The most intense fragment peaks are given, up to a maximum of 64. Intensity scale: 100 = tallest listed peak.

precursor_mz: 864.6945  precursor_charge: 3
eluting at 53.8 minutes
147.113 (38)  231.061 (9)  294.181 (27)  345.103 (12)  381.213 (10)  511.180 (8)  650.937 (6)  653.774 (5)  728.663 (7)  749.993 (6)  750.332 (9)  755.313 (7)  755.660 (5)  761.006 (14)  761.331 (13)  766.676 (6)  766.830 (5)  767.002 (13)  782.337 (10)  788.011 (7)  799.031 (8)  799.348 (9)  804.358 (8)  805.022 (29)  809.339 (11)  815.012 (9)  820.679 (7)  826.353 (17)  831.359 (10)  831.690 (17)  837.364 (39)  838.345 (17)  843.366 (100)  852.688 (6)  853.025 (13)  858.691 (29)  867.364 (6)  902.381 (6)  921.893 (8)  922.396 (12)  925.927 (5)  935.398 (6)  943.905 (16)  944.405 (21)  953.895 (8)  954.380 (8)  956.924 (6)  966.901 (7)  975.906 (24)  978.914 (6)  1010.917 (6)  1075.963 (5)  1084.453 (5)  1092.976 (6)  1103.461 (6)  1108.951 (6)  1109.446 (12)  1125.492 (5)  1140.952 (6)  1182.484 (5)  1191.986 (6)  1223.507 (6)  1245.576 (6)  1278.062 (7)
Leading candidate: DDNPSLPPFERPEAEAM[+15.9949]C[+57.0215]TSFK, carrying a calcium ion in place of two protons (+37.947 Da) at an undetermined site
Posterior probability: 40%
Labelled peaks:
843.37: precursor-CH4SO+++
147.11: y1
858.69: precursor-H2O+++
294.18: y2
975.91: b17++
826.35: y21+++
345.10: b3
381.21: y3
750.33: y19+++ iso1
231.06: b2
511.18: b5-H2O
966.90: b17-H2O++
788.01: y20+++
902.38: b16++
1140.95: b20-H2O++
749.99: y19+++
653.77: b11++
766.83: b13++
1125.49: y10-CH4SO
1075.96: y18++

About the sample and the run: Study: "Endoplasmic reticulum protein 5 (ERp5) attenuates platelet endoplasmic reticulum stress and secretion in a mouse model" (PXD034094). Taxonomy: Mus musculus. Sample details: genotype: wild type; material: platelet releasate; treatment: thrombin 0.5 U/ml; time: 5 min; sex: male. enzyme=trypsin. Measured on Q Exactive HF (HCD).